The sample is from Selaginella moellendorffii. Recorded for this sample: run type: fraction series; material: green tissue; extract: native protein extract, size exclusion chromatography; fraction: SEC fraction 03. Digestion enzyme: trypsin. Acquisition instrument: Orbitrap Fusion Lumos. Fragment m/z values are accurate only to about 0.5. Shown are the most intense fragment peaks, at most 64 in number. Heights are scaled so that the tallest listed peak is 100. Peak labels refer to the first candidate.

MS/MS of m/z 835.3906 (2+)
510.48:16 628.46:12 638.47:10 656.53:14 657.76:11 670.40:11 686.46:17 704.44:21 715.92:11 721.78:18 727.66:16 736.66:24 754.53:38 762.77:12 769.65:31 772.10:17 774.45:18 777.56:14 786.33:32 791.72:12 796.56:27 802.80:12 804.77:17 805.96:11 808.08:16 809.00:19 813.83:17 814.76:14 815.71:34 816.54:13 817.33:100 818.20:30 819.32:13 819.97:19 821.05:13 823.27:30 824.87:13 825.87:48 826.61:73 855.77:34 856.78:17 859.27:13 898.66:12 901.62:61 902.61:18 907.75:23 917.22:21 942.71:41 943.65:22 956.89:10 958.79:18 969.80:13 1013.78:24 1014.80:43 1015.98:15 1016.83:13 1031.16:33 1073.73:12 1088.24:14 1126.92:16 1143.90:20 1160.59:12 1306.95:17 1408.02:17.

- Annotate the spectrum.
  * 510.48 = y4
* 754.53 = y6
* 901.62 = y7
* 1014.80 = y8
* 1143.90 = y9
* 1306.95 = y10
* 786.33 = y12++
* 656.53 = b5
* 769.65 = b6
* 638.47 = b5-H2O
* 898.66 = b7-H2O
* 628.46 = a5
* 826.61 = parent-H2O++
* 902.61 = y7 M+1
* 1015.98 = y8 M+1

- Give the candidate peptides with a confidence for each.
  VYTYEIFEDYATR
Match confidence: confident

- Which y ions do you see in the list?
  y4, y6, y7, y8, y9, y10 and y12.